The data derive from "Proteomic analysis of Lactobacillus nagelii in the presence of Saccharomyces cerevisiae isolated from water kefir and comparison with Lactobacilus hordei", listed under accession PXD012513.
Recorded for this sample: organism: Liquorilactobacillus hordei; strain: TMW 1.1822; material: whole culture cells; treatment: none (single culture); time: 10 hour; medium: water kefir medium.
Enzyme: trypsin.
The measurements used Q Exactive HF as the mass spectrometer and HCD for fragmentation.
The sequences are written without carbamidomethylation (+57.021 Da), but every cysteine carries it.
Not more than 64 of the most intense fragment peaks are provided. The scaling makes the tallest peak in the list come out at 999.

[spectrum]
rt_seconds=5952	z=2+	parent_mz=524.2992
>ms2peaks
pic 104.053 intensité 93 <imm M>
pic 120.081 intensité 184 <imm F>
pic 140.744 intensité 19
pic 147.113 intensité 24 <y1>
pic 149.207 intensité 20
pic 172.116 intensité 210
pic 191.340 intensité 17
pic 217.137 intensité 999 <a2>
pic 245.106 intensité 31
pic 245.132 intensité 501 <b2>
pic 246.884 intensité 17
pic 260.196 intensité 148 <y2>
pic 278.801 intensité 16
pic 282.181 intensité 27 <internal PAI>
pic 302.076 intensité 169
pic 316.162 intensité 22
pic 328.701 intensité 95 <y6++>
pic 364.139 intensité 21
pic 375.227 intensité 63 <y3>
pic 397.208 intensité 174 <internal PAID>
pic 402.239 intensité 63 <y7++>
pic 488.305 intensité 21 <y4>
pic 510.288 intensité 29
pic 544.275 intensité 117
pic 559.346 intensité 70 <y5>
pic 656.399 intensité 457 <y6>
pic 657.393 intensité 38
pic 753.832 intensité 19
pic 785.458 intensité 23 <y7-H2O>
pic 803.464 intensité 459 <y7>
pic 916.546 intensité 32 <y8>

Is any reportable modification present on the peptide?
No, nothing to report.

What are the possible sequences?
MIFPAIDLK
Reliability: 0.99